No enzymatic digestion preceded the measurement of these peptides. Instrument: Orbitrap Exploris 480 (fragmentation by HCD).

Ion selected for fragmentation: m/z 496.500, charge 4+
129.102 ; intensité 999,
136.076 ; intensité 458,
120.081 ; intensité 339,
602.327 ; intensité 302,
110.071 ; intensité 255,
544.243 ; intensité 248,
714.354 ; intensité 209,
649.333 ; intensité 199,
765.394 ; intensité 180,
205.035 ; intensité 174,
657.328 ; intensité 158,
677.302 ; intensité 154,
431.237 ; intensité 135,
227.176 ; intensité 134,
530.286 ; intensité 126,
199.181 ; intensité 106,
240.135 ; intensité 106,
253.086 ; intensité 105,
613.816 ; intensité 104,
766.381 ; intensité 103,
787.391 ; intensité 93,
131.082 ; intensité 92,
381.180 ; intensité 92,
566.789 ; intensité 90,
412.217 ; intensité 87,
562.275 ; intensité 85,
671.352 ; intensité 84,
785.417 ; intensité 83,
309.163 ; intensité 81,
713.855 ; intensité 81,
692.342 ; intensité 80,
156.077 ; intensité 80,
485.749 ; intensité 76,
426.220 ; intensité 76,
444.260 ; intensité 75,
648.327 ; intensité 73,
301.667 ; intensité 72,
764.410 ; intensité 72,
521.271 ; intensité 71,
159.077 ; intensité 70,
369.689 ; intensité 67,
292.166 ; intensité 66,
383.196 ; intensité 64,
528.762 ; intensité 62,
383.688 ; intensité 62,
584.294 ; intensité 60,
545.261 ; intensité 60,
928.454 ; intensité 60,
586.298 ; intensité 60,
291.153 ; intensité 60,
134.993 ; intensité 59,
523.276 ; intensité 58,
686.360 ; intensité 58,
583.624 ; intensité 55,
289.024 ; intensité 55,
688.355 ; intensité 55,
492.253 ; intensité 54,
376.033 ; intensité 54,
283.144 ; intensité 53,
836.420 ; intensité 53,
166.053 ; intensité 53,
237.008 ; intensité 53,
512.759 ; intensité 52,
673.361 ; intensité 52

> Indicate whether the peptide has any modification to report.
Yes. Modification entry: oxidation on M16.

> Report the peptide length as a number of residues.
16 residues long.

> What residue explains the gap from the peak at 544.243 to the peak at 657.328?
Observed 113.085, residue mass 113.084, matched to leucine or isoleucine (L/I).

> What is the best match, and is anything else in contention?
{"MRNKSAYFAEKLYKSM(ox)": "high"}

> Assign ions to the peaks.
| m/z | ion |
|---|---|
| 166.053 | y1 |
| 253.086 | y2 |
| 381.180 | y3 |
| 544.243 | y4 |
| 657.328 | y5 |
| 785.417 | y6 |
| 566.789 | y9++ |
| 648.327 | y10++ |
| 530.286 | b4 |
| 309.163 | b5++ |
| 688.355 | b6 |
| 120.081 | imm(F) |
| 136.076 | imm(Y) |

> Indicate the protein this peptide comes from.
Annexin A4 (ANXA4, P09525, Homo sapiens), residues 243 to 258.

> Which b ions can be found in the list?
b4, b5 and b6.

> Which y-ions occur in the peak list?
y1, y2, y3, y4, y5, y6, y9 and y10.

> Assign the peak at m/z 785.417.
m/z: 785.417 | Ion: y6 | Description: the last 6 residues (KLYKSM), charge 1+